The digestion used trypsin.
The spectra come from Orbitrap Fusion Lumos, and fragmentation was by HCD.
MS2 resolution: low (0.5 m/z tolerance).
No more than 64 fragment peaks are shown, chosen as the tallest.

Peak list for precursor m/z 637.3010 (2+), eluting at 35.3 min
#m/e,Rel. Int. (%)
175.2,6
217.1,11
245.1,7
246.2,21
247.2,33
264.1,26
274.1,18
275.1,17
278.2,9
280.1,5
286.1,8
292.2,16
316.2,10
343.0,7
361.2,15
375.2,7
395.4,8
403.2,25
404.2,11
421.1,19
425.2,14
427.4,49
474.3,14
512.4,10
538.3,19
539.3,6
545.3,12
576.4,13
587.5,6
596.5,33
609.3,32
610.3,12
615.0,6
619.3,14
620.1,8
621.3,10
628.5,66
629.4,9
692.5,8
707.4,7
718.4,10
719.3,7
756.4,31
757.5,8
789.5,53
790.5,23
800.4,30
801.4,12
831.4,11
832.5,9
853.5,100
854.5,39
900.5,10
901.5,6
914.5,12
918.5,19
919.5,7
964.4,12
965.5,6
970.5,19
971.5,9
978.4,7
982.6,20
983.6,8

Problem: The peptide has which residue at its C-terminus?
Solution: That is lysine (K).

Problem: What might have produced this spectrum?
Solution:
#1 QYEPFALM(+15.99)MK: very likely, 95%
#2 QYEPFALMM(+15.99)K: long shot, 5%
The peaks do not settle the modification site.

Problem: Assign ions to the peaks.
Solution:
* 264.1 = a2+
* 274.1 = b2-H2O+
* 278.2 = y2+
* 292.2 = b2+
* 403.2 = b3-H2O+
* 421.1 = b3+
* 425.2 = y3+
* 427.4 = y7++
* 538.3 = y4+
* 539.3 = y4+ 13C
* 609.3 = y5+
* 610.3 = y5+ 13C
* 628.5 = prec-H2O++
* 718.4 = b6-H2O+
* 756.4 = y6+
* 757.5 = y6+ 13C
* 831.4 = b7-H2O+
* 853.5 = y7+
* 854.5 = y7+ 13C
* 964.4 = y8-H2O+
* 978.4 = b8-H2O+
* 982.6 = y8+
* 983.6 = y8+ 13C